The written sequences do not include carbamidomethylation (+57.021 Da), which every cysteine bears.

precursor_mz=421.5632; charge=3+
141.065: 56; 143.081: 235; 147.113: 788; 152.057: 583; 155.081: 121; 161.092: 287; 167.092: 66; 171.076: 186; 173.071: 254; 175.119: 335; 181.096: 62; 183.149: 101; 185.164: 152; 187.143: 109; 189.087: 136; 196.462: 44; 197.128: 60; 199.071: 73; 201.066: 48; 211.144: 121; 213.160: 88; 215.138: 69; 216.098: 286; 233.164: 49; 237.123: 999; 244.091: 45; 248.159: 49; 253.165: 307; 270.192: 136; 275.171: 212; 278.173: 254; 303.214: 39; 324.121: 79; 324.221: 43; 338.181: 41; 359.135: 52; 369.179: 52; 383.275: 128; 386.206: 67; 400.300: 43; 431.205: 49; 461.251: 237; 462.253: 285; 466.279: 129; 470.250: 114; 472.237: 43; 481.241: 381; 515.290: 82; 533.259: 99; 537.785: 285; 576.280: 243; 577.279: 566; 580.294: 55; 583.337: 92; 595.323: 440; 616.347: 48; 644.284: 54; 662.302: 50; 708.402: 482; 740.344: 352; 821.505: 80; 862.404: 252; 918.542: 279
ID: TNEPILEYRK (firm, 99%)
Mods: none
Elemental formula: C56H91N15O18
Bonds covered: 7 of 9
Taxon: Caenorhabditis elegans
Order not shown by the fragments: T1-N2, P4-I5
Ion assignments: y(1) = 147.113, b(2)-NH3 = 199.071, b(2) = 216.098, y(2) = 303.214, y(3) = 466.279, y(8)-H2O 2+ = 515.290, y(4) = 595.323, y(5) = 708.402, y(7) = 918.542

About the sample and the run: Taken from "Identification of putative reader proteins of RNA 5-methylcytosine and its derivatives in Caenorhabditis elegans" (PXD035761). The sample was prepared from Caenorhabditis elegans. Conditions of this sample: material: whole worm lysate, RNA bait pulldown; time: gravid adult; medium: NGM plates with E. coli HB101. Digestion was done with trypsin. Acquired on Q Exactive. Fragments with a clear isotope pattern were recalculated as singly charged ions.